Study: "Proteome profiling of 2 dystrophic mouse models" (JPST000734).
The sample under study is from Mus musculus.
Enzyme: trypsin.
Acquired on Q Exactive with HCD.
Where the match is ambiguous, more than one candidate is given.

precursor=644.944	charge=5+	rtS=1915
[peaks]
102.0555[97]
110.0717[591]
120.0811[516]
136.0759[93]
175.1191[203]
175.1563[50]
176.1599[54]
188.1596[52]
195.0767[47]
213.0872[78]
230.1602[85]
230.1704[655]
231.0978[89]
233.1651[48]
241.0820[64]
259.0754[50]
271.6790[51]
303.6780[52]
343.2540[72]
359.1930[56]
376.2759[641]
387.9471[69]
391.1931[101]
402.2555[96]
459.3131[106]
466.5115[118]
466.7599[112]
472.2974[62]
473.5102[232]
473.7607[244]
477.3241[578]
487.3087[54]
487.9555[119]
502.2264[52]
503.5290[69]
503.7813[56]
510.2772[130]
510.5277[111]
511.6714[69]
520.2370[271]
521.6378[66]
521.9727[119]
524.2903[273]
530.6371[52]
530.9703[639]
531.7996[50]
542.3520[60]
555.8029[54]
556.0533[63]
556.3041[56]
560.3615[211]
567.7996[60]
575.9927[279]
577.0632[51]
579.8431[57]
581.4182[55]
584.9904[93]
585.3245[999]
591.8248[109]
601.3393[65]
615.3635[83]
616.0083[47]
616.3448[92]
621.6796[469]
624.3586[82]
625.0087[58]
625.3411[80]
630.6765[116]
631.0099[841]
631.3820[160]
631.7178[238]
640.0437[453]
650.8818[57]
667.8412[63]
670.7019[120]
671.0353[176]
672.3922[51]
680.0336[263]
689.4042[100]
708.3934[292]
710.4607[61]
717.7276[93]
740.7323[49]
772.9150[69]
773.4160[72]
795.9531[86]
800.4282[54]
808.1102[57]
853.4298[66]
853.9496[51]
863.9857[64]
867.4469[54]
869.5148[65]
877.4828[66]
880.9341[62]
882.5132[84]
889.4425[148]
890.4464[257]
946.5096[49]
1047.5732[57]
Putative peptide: (tmt)-K(tmt)SEEDGK(tmt)EYHFISTEEM(ox)TK(tmt) - confident, 98%
PTMs: a TMT 6/10/11-plex tag on the N-terminus, a TMT 6/10/11-plex tag on K1, a TMT 6/10/11-plex tag on K7, oxidation on M17 and a TMT 6/10/11-plex tag on K19 | Molecular formula: C130[13C]16H230N28[15N]4O46S | Calculated monoisotopic mass: 3219.6781 Da | Intensity explained: 50% | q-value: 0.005 | Protein match: 55 kDa erythrocyte membrane protein (Mpp1, P70290) | Residues the ladder does not order: K1-E3, E4-D5, G6-K7, S13-E16
Annotated peaks:
376.28: y1
477.32: y2
624.36: y3
402.26: b3^2
1047.57: b5
524.29: b5^2
487.96: b7^3
795.95: b8^2
530.97: b8^3
877.48: b9^2
585.32: b9^3
631.01: b10^3
680.03: b11^3
717.73: b12^3
459.31: y2-18
230.16: y2-18^2
560.36: y3-64
303.68: y3-18^2
689.40: y4-64
213.09: int TE-18
231.10: int TE
487.31: int K(tmt)E
102.06: E immonium
110.07: H immonium
120.08: F immonium
136.08: Y immonium
230.17: cleaved tag